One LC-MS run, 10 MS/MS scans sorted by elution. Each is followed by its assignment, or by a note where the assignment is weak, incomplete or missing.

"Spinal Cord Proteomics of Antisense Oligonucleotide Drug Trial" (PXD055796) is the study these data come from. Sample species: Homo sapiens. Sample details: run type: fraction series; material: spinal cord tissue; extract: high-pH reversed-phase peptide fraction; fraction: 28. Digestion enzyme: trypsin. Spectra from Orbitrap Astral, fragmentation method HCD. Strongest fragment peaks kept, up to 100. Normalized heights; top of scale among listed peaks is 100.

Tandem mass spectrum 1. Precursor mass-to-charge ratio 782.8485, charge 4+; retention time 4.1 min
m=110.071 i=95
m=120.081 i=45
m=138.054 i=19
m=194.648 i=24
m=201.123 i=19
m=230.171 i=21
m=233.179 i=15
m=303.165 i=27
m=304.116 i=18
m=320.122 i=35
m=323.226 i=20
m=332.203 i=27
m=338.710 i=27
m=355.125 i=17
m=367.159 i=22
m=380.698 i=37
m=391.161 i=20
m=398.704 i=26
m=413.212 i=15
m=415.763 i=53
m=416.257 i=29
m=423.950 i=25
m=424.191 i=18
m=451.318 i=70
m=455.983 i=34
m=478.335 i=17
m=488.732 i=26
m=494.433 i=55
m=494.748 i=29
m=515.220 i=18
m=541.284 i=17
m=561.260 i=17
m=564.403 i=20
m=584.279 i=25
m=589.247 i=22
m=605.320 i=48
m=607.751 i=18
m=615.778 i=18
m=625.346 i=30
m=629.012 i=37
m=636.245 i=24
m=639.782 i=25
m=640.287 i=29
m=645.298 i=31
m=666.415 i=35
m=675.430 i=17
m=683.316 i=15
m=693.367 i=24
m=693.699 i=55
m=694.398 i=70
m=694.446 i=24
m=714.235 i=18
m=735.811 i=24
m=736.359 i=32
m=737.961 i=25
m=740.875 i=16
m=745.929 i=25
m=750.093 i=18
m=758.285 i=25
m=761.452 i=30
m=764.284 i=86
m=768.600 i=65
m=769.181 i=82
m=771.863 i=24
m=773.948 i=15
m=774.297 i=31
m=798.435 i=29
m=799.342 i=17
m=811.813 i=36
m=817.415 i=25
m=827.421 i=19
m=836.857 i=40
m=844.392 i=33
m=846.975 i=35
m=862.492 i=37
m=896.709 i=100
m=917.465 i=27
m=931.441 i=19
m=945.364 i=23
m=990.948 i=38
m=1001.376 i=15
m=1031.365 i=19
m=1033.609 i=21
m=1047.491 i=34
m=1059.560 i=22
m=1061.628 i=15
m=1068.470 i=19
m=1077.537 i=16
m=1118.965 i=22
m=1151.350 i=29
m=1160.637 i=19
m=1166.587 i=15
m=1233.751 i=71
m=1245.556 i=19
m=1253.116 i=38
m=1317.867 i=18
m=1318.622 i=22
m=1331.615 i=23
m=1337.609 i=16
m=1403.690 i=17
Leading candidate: (+304.21)-NADMSEDM(+15.99)QQDAVDC(+57.02)ATQAM(+15.99)EK(+304.21) (prob. 55%) / another sequence or form (prob. 45%)
Assigned peaks:
- y1, 451.32
- y7-NH3++, 541.28
- b3, 605.32
- b4, 736.36
- y4, 798.44
- y5-CH4SO, 862.49

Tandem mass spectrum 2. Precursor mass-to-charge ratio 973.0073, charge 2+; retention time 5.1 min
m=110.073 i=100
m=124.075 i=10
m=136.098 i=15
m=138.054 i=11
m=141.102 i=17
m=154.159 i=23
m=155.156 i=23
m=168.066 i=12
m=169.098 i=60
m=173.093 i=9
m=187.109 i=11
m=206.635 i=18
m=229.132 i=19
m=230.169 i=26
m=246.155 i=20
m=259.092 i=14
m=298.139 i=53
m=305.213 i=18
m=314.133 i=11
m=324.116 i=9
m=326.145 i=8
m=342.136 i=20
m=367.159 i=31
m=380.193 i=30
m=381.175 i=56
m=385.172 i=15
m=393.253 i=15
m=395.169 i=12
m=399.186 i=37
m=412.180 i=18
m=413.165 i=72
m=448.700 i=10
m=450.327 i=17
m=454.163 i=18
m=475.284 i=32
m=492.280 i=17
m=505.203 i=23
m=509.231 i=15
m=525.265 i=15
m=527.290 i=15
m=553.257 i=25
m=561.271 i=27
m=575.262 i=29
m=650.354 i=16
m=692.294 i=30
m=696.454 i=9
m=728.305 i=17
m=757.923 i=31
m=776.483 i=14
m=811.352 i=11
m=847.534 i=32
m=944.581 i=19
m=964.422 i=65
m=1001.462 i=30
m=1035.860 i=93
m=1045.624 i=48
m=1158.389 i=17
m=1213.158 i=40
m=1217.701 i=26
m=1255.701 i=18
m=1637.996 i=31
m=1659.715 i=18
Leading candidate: (+42.01)-SETAPAETATPAPVEK(+304.21) (prob. 90%)
Precursor mass error: -0.6 ppm
Share of listed intensity explained: 20%
Assigned peaks:
- b2, 259.09
- tag ion, 305.21
- b3-H2O, 342.14
- b4-H2O, 413.17
- b7, 728.31
- y12++, 757.92
- y4, 776.48
- b8-H2O, 811.35
- y5, 847.53
- y6, 944.58
- y7, 1045.62
- y9, 1217.70

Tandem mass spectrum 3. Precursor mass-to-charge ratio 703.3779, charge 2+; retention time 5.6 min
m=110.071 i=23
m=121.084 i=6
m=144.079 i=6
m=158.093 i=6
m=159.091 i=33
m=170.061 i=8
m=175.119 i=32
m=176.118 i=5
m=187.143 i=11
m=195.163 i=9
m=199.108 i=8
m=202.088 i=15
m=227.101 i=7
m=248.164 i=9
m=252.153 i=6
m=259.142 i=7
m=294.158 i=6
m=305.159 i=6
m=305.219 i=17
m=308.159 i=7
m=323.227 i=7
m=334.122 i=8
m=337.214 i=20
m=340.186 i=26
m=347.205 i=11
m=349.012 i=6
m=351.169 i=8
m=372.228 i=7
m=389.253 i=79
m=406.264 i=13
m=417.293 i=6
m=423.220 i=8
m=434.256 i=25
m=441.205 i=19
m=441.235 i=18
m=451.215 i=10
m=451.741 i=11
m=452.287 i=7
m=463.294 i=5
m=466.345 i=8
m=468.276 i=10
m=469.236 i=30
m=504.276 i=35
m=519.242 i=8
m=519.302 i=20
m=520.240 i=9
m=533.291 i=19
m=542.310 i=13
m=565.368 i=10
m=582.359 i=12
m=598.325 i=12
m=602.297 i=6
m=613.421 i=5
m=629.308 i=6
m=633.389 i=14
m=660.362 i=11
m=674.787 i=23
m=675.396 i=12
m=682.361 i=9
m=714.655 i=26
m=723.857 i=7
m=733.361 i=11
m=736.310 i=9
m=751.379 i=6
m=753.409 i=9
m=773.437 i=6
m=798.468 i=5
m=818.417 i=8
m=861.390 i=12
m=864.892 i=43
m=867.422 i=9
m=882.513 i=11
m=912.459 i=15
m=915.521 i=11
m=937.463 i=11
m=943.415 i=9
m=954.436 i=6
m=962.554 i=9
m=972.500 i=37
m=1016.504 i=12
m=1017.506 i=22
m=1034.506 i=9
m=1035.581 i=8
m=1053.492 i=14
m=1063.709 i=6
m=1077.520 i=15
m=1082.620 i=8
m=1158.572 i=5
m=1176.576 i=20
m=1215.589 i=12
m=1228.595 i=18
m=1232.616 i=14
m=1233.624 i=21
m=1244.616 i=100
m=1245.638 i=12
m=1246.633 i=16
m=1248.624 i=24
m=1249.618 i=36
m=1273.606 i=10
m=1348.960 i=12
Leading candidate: (+304.21)-EPELEDLTR (prob. 99%)
Precursor mass error: -0.6 ppm
Share of listed intensity explained: 20%
Assigned peaks:
- y1-NH3, 158.09
- y1, 175.12
- y2-NH3, 259.14
- y5-H2O++, 308.16
- y3-NH3, 372.23
- y3, 389.25
- a1, 406.26
- b1, 434.26
- y4, 504.28
- b3, 660.36
- b4, 773.44
- y8, 972.50
- b6, 1017.51

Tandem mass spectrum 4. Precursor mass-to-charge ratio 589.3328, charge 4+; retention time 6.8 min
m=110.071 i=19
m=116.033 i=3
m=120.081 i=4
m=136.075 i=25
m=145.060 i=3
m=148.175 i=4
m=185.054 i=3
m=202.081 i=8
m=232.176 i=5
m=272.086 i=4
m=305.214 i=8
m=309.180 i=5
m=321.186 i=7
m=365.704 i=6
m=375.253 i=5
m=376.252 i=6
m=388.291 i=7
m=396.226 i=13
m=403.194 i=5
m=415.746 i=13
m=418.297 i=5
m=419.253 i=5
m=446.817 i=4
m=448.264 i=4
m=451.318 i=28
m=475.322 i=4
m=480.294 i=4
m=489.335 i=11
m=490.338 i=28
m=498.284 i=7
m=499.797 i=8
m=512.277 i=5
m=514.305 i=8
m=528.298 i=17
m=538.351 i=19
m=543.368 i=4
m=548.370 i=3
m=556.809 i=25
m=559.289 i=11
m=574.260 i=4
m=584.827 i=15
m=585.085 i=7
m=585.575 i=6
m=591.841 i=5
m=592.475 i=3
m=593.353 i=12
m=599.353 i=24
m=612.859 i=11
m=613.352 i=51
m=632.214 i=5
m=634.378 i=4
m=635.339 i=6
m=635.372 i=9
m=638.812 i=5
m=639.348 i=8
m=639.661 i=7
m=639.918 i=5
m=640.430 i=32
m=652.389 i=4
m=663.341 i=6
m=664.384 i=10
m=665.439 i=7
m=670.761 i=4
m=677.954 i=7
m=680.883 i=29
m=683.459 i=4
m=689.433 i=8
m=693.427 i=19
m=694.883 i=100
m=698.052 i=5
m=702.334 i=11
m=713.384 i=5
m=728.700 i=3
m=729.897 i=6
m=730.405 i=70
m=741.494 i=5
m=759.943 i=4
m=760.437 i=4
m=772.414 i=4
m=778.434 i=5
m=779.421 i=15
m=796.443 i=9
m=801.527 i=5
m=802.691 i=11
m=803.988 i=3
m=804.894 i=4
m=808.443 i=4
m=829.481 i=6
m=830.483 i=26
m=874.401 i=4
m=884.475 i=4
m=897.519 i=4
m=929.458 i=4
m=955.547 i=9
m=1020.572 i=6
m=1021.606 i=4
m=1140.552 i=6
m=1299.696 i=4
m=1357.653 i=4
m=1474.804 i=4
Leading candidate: (+304.21)-AVAFHPAGGLYAVGSNSK(+304.21) (prob. 99%)
Precursor mass error: -0.8 ppm
Share of listed intensity explained: 55%
Assigned peaks:
- H immonium, 110.07
- F immonium, 120.08
- Y immonium, 136.08
- internal-GS, 145.06
- internal-SN, 202.08
- tag ion, 305.21
- b1, 376.25
- internal-PAGGL, 396.23
- b5++, 415.75
- y6++, 448.26
- y1, 451.32
- b2, 475.32
- b7++, 499.80
- b8++, 528.30
- y2, 538.35
- b9++, 556.81
- internal-PAGGLY, 559.29
- prec-H2O++++, 584.83
- prec-NH3++++, 585.09
- y9-H2O++, 612.86
- b10++, 613.35
- y3-H2O, 634.38
- y3-NH3, 635.37
- y3, 652.39
- b4, 693.43
- b11++, 694.88
- b12++, 730.41
- y5-H2O, 778.43
- y5-NH3, 779.42
- y5, 796.44
- b14++, 808.44
- b5, 830.48

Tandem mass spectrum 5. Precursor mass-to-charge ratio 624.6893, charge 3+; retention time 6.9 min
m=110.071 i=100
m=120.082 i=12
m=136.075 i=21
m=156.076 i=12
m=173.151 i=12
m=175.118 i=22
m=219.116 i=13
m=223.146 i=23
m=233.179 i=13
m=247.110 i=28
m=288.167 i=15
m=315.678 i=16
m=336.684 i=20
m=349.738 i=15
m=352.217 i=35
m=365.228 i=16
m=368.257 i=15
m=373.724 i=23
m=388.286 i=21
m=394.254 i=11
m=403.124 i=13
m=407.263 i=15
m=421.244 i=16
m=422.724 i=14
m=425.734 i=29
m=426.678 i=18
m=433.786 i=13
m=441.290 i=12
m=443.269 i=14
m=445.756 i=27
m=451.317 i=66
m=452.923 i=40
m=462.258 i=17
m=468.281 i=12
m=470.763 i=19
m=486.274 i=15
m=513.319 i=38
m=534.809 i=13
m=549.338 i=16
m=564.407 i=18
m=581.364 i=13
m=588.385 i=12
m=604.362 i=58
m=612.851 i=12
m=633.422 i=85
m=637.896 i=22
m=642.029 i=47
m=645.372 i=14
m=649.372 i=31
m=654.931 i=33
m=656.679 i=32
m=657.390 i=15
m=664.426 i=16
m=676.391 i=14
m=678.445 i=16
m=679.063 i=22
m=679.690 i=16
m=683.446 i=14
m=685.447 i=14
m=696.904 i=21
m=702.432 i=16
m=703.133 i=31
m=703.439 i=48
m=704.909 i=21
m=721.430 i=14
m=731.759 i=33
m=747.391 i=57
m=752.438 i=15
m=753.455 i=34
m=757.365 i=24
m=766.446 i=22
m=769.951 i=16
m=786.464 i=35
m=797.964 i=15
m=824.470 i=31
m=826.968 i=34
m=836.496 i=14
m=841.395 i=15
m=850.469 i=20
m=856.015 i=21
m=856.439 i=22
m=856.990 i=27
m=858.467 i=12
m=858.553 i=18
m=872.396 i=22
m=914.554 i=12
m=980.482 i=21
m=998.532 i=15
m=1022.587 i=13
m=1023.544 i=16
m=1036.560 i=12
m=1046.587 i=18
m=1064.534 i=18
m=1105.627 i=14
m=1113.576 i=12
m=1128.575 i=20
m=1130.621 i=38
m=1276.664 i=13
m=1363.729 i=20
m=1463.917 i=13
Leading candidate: (+304.21)-ALDVM(+15.99)VSTFHK(+304.21) (prob. 99%)
Precursor mass error: -0.6 ppm
Share of listed intensity explained: 19%
Assigned peaks:
- H immonium, 110.07
- F immonium, 120.08
- y1, 451.32
- y5++, 462.26
- y2, 588.39
- b3, 604.36
- b4, 703.44
- b5-CH4SO, 786.46
- y4, 836.50
- b5, 850.47
- y6, 1022.59
- b7, 1036.56
- y7-CH4SO, 1105.63

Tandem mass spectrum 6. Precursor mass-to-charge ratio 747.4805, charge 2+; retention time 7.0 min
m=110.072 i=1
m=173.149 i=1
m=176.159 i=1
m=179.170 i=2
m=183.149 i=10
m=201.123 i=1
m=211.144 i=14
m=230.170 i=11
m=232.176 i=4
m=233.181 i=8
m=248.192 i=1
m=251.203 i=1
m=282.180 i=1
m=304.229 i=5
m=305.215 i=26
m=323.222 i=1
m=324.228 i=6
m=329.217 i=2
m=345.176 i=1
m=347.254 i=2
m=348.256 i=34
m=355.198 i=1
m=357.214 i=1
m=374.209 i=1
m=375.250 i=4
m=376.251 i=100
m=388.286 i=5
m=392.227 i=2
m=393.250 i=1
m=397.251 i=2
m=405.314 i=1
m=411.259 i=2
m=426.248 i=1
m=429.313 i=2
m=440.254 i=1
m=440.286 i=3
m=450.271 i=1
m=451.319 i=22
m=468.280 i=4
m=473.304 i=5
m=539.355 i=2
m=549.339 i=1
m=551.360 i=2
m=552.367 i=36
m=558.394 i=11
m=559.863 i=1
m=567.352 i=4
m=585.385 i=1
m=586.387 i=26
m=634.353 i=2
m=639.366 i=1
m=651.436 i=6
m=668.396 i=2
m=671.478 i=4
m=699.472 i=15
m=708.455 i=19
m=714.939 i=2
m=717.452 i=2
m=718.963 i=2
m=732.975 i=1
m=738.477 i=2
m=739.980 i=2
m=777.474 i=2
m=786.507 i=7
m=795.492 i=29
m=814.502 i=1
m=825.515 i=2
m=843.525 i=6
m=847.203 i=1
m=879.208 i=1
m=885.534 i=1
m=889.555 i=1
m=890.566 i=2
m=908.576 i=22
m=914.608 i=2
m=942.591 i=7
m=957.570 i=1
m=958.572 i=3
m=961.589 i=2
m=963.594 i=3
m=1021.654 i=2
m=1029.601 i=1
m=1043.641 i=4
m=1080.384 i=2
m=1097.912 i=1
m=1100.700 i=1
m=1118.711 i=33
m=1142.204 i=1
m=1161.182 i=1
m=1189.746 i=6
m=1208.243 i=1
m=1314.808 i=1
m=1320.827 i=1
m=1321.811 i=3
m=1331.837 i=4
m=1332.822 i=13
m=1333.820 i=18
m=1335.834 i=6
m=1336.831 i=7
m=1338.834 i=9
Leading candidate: (+304.21)-APIISGVTK(+304.21) (prob. 99%)
Precursor mass error: -0.6 ppm
Share of listed intensity explained: 72%
Assigned peaks:
- internal-PI-CO, 183.15
- internal-IS, 201.12
- internal-PI, 211.14
- tag ion, 305.22
- internal-PII, 324.23
- internal-SGVT, 345.18
- a1, 348.26
- internal-ISGV, 357.21
- b1, 376.25
- internal-PIIS, 411.26
- y1, 451.32
- internal-PIISG, 468.28
- b2, 473.30
- y2, 552.37
- a3, 558.39
- y8++, 559.86
- internal-PIISGV, 567.35
- b3, 586.39
- y3, 651.44
- a4, 671.48
- b4, 699.47
- y4, 708.46
- prec-H2O++, 738.48
- y5-H2O, 777.47
- b5, 786.51
- y5, 795.49
- b6-H2O, 825.52
- b6, 843.53
- y6-H2O, 890.57
- y6, 908.58
- b7, 942.59
- y7, 1021.65
- b8, 1043.64
- y8-H2O, 1100.70
- y8, 1118.71

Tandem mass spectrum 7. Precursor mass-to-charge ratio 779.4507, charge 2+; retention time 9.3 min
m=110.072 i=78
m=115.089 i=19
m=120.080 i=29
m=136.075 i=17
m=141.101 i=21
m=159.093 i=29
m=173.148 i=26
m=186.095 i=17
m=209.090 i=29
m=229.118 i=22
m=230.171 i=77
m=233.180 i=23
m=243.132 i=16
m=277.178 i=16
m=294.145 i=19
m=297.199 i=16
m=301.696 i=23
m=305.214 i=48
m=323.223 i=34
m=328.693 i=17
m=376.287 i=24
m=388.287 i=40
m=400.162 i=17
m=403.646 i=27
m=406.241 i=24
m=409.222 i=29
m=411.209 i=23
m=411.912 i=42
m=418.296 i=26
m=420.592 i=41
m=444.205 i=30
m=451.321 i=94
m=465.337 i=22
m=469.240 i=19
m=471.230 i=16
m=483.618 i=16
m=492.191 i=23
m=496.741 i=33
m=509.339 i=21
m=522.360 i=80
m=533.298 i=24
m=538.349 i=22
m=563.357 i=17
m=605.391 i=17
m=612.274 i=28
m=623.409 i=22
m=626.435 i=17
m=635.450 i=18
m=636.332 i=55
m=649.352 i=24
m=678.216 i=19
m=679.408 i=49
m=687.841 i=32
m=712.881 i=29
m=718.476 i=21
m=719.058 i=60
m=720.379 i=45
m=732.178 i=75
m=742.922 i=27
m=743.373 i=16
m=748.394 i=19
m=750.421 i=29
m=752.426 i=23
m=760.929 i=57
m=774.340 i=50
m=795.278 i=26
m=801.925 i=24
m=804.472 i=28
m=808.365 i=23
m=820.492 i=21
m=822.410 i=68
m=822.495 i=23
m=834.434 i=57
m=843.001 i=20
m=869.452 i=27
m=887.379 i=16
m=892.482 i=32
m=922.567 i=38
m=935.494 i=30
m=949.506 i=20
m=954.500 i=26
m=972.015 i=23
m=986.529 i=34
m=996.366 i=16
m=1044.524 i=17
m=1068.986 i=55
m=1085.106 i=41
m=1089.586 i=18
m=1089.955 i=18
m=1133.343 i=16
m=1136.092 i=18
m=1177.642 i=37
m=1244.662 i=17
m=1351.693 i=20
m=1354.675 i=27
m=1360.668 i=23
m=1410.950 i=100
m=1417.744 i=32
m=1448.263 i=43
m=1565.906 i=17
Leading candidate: (+304.21)-AMEWITAK(+304.21) (prob. 95%)
Precursor mass error: -0.9 ppm
Share of listed intensity explained: 17%
Assigned peaks:
- W immonium, 159.09
- tag ion, 305.21
- y1, 451.32
- y2, 522.36
- y3-H2O, 605.39
- y3, 623.41
- b3, 636.33
- y4-H2O, 718.48
- b4, 822.41
- y5, 922.57
- b5, 935.49
- b7-H2O, 1089.59

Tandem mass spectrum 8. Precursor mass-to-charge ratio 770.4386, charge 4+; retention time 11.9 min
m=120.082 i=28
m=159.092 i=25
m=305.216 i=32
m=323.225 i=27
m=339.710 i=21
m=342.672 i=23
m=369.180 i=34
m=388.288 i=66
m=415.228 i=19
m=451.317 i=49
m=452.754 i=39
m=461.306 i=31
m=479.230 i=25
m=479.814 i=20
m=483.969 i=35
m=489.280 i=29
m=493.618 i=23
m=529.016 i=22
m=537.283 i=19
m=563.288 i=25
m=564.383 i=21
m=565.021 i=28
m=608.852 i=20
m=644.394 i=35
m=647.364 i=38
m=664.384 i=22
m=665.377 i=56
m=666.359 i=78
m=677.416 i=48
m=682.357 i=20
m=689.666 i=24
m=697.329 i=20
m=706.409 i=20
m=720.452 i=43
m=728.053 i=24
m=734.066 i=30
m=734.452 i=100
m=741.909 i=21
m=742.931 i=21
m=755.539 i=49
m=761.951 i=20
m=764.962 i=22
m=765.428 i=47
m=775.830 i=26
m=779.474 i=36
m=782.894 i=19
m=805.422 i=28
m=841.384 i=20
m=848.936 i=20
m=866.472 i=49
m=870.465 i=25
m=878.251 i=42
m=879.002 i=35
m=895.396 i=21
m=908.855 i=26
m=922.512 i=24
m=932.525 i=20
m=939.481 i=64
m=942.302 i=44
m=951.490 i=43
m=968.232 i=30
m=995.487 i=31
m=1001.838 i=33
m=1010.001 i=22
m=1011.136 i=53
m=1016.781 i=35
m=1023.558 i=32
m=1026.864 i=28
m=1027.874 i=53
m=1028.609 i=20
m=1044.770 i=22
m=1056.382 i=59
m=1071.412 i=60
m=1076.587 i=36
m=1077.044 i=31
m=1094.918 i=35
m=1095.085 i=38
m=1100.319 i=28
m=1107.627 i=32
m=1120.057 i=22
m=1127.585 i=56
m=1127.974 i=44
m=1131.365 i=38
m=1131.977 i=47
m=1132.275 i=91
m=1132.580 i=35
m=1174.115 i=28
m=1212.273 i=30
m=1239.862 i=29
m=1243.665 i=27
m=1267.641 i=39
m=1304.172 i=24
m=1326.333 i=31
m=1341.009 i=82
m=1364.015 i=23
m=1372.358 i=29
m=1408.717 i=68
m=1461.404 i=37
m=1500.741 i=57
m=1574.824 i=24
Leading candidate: (+304.21)-STATISGLK(+304.21)PGVDYTITVYAVTGR (prob. 90%)
Precursor mass error: -0.2 ppm
Share of listed intensity explained: 14%
Assigned peaks:
- tag ion, 305.22
- y4-NH3, 415.23
- b4-H2O, 647.36
- b4, 665.38
- y6, 666.36
- b9++, 734.45
- y7, 765.43
- y8, 866.47
- b7, 922.51
- y18++, 1107.63
- y11, 1243.67

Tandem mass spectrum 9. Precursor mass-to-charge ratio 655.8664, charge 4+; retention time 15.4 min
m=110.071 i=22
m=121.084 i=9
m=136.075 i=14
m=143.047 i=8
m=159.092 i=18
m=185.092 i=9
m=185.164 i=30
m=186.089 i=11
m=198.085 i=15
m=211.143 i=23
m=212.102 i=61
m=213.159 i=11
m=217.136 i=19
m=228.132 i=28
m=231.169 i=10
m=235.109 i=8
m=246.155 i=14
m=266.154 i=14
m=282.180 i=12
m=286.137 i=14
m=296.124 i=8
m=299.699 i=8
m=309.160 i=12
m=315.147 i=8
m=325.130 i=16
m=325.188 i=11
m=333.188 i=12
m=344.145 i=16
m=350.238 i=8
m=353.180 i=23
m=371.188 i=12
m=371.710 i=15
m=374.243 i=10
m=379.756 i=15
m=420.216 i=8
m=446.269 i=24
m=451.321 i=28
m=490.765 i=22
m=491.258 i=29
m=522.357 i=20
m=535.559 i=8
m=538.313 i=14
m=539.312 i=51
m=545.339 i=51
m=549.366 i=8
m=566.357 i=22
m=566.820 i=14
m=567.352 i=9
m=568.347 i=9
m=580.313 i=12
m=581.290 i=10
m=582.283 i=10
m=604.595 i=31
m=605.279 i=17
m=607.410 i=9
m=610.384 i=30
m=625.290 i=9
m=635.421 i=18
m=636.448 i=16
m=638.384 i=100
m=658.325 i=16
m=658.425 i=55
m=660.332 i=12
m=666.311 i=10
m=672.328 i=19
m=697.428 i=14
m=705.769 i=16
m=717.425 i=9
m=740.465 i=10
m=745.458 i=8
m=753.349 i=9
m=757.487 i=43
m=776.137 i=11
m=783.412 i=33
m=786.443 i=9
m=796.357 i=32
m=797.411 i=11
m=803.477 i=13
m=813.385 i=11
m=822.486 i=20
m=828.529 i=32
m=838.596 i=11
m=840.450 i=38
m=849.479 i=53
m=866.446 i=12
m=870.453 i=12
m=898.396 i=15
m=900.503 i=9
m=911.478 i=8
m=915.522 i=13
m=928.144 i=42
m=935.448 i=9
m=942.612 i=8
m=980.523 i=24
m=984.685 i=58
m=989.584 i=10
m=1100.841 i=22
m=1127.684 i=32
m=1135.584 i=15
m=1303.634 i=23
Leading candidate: (+304.21)-SFVPNMIGGASQADLAVLVISAR (prob. 99%)
Precursor mass error: -0.5 ppm
Share of listed intensity explained: 30%
Assigned peaks:
- internal-GGA, 186.09
- internal-IGG, 228.13
- y2, 246.16
- y3, 333.19
- y4, 446.27
- b2, 539.31
- y5, 545.34
- a3, 610.38
- b3, 638.38
- y6, 658.43
- b4-H2O, 717.43
- y7-NH3, 740.47
- y7, 757.49
- y8, 828.53
- b5, 849.48
- b6, 980.52
- y11, 1127.68

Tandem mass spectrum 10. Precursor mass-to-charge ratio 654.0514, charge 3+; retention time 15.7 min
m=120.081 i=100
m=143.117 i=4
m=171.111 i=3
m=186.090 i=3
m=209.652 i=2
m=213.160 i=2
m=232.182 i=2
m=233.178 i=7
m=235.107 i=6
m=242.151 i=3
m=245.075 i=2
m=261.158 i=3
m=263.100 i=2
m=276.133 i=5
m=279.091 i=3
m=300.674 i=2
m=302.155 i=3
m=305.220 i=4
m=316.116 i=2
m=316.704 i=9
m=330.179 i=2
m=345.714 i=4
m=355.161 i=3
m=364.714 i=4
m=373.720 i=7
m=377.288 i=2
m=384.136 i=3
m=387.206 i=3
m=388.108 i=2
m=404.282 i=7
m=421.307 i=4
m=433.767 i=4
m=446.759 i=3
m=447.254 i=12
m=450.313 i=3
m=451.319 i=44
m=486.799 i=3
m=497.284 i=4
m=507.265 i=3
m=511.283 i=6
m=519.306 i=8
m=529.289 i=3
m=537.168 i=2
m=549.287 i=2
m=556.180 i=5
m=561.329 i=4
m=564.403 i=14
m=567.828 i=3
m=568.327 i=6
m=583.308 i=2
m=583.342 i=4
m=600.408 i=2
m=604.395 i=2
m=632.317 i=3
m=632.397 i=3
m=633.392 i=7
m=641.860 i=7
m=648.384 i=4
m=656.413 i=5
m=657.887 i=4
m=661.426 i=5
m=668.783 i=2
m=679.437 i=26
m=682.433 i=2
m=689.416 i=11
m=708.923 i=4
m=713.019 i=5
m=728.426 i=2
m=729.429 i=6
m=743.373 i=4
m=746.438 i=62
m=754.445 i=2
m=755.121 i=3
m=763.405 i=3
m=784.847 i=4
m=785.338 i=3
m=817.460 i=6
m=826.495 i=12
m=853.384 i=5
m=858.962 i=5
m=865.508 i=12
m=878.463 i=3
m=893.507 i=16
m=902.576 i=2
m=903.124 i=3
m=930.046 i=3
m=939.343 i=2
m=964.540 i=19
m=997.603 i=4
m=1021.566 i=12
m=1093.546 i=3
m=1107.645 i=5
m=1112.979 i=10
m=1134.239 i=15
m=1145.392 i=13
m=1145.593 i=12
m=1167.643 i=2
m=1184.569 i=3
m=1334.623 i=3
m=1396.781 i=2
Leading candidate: (+304.21)-VDLGGFAGLFDLK(+304.21) (prob. 99%)
Precursor mass error: -0.1 ppm
Share of listed intensity explained: 55%
Assigned peaks:
- F immonium, 120.08
- internal-LG-CO, 143.12
- internal-LG, 171.11
- internal-FD-CO, 235.11
- internal-AGL, 242.15
- internal-LF, 261.16
- internal-FD, 263.10
- internal-GFA, 276.13
- b1, 404.28
- y1, 451.32
- b2, 519.31
- y2, 564.40
- a3, 604.40
- b3, 632.40
- prec-NH3+++, 648.38
- y3-H2O, 661.43
- y3, 679.44
- b4, 689.42
- b5-H2O, 728.43
- b5, 746.44
- y4, 826.50
- a6, 865.51
- b6, 893.51
- b7, 964.54
- b8, 1021.57